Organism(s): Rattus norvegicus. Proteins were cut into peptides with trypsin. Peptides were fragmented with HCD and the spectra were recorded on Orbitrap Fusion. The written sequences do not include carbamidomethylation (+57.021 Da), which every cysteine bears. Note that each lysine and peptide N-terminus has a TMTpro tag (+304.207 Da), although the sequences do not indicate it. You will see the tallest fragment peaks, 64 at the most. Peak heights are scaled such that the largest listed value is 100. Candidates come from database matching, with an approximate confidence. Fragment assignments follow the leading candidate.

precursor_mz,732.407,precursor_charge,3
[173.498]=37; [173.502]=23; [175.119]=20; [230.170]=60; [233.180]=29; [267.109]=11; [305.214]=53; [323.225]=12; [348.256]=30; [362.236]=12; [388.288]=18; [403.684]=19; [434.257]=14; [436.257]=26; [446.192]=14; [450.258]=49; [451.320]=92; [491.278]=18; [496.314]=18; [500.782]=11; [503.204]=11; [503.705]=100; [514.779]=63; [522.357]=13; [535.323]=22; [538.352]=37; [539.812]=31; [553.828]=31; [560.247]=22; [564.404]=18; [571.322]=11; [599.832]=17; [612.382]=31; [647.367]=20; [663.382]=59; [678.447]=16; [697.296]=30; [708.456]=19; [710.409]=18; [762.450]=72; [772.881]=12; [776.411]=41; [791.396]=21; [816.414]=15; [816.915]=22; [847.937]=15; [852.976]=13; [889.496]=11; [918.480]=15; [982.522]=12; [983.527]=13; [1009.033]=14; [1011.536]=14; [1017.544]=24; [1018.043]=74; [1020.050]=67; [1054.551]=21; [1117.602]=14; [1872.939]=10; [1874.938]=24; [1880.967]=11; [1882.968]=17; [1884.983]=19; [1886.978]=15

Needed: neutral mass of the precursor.
The calculation (m/z − 1.00728) × 3 returns 2194.199 Da.

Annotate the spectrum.
451.320 -> y1; 564.404 -> y2; 678.447 -> y3; 539.812 -> y6 2+; 710.409 -> y9 2+; 852.976 -> y12 2+; 362.236 -> b1; 491.278 -> b2; 647.367 -> b4; 776.411 -> b5; 889.496 -> b6; 1117.602 -> b8; 816.414 -> b12 2+; 305.214 -> tag ion; 816.915 -> b12 2+ isotope

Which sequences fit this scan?
GEGVEILDRDENIK - 0.99
Apparently also in the isolation window: MVQVHELGCEGISK [z=3] - 535.323 -> b2; 538.352 -> y2; 663.382 -> b3; 708.456 -> y4; 762.450 -> b4; 1054.551 -> y7